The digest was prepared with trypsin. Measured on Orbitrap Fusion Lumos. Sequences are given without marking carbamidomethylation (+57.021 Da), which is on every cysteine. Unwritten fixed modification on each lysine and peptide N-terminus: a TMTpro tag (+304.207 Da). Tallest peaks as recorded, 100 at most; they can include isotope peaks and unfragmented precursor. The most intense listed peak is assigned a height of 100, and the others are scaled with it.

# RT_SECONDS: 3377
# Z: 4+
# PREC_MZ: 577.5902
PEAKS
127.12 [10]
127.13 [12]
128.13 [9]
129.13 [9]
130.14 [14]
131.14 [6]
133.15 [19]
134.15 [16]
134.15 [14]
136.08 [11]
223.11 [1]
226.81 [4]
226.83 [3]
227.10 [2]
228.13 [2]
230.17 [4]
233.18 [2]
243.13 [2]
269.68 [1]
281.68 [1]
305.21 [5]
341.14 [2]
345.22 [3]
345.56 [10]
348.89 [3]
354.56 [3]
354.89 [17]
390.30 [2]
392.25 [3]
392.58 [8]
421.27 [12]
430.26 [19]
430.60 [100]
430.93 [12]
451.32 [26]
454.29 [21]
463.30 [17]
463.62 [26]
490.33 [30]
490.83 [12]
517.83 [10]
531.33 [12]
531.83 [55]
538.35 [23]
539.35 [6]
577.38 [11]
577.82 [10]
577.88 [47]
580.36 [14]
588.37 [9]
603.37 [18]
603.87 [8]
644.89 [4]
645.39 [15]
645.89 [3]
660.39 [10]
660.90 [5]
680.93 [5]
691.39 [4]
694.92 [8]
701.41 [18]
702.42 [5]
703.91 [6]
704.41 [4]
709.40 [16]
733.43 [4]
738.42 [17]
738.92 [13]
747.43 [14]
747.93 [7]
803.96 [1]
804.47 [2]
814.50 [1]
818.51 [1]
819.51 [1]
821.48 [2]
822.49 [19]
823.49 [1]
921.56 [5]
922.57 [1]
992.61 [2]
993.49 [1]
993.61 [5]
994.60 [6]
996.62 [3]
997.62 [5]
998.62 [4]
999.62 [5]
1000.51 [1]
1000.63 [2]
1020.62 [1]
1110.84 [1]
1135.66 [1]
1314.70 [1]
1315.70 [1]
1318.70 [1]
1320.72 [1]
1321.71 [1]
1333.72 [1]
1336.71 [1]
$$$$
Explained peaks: 127.12 [reporter], 127.13 [reporter], 128.13 [reporter], 129.13 [reporter], 130.14 [reporter], 131.14 [reporter], 133.15 [reporter], 134.15 [reporter], 134.15 [reporter], 136.08 [immonium Y], 269.68 [y2(2+)], 305.21 [intact tag], 341.14 [int. PEN], 390.30 [a1], 451.32 [y1], 490.33 [b3(2+)], 490.83 [b3(2+) isotope], 538.35 [y2], 539.35 [y2 isotope], 603.37 [b5(2+)], 603.87 [b5(2+) isotope], 660.39 [b6(2+)], 660.90 [b6(2+) isotope], 701.41 [y3], 702.42 [y3 isotope], 703.91 [b7(2+)], 704.41 [b7(2+) isotope], 738.42 [b8-H2O(2+)], 738.92 [b8-H2O(2+) isotope], 747.43 [b8(2+)], 747.93 [b8(2+) isotope], 803.96 [b9(2+)], 814.50 [y4]
First choice: LKEPENSSIYSK (prob. 99%)
Chemical formula: C85[13C]21H174N18[15N]6O31
Monoisotopic mass: 2306.3303 Da
Cleavages seen: 8 of 11
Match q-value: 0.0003
Likely interfering peptide: KTSHINVVLEEK/4 at m/z 578.11, with 580.36 [y2], 709.40 [y3], 822.49 [y4], 921.56 [y5], 1020.62 [y6]